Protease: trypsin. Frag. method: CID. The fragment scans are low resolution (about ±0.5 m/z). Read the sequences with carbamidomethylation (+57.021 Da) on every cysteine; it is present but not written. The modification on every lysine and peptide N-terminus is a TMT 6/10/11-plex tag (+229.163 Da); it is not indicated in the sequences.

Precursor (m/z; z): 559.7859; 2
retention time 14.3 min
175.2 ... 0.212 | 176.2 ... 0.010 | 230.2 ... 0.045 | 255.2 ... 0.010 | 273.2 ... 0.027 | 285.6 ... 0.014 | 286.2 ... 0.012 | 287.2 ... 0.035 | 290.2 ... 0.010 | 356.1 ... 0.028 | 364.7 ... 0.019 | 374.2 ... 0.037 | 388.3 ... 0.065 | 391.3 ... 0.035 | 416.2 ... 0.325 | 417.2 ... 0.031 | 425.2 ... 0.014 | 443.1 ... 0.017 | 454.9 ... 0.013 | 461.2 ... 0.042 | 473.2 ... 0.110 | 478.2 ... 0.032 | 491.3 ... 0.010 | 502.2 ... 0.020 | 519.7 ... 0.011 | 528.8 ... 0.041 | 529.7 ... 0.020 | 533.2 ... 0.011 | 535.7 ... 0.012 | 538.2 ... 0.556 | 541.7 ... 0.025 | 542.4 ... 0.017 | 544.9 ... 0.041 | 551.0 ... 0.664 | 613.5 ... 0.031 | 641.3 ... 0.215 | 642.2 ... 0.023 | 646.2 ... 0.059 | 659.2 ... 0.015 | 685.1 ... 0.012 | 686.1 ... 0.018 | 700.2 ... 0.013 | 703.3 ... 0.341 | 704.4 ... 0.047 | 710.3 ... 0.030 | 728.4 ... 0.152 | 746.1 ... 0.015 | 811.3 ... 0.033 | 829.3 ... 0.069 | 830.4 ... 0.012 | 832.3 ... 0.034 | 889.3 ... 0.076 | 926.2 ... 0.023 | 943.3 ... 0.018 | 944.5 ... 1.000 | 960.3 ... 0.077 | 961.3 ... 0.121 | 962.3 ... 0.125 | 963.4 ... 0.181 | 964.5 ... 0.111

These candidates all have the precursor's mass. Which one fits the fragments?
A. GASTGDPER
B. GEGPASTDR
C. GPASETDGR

B, namely GEGPASTDR. Matched b and y ion counts: 5 for A, 14 for B and 7 for C.

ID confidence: very strong
Identified fragments: 175.2 y1 | 273.2 y2-NH3 | 287.2 b1 | 374.2 y3-NH3 | 388.3 a2 | 391.3 y3 | 416.2 b2 | 417.2 b2 13C | 461.2 y4-NH3 | 473.2 b3 | 478.2 y4 | 551.0 parent-H2O^2 | 641.3 b5 | 642.2 b5 13C | 646.2 y6 | 703.3 y7 | 704.4 y7 13C | 710.3 b6-H2O | 728.4 b6 | 829.3 b7 | 830.4 b7 13C | 832.3 y8 | 944.5 b8